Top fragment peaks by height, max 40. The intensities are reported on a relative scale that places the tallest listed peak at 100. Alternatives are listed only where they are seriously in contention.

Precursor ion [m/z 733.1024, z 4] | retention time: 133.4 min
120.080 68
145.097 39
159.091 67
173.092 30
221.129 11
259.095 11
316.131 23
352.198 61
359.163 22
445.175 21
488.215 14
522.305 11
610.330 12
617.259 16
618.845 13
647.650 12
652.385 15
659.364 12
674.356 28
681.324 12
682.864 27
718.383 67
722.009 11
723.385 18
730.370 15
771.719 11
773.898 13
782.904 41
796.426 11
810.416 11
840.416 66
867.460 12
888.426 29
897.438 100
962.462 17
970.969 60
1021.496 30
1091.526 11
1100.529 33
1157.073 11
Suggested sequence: TAWEQ[+0.9840]LGTTFNDEAQQQLAHHGLPHV [fairly high]
PTMs: deamidation on Q5
Explained intensity: 85%
Cleavages seen: 16 of 25
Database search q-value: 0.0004
Organism: Heligmosomoides polygyrus
Observed mass: 2928.380 Da
Residues whose order the peaks leave open: T1-A2, W3-E4, G7-T8, Q15-L18, G22-L23, P24-V26
Ions assigned: 352.198: y3 +PHV; 522.305: y5 +GL; 659.364: y6 +H; 796.426: y7 +H; 867.460: y8 +A; 682.864: y12++; 718.383: y13++ +A; 782.904: y14++ +E; 840.416: y15++ +D; 897.438: y16++ +N; 970.969: y17++ +F; 647.650: y17+++; 1021.496: y18++ +T; 1100.529: y20++ +GT; 1157.073: y21++ +L; 771.719: y21+++; 173.092: b2 +TA; 488.215: b4 +WE; 617.259: b5 +Q[+0.9840]; 674.356: y12-NH3++; 773.898: y14-H2O++; 962.462: y17-NH3++; 1091.526: y20-H2O++; 145.097: a2; 259.095: internal-EQ[+0.9840]; 316.131: internal-WE; 445.175: internal-WEQ[+0.9840]; 120.080: imm F; 159.091: imm W

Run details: The biological material was derived from Heligmosomoides polygyrus bakeri. Experimental condition: material: excretory-secretory products; time: L4 stage (6 days post infection). Proteolysis: trypsin. Run on LTQ Orbitrap Elite.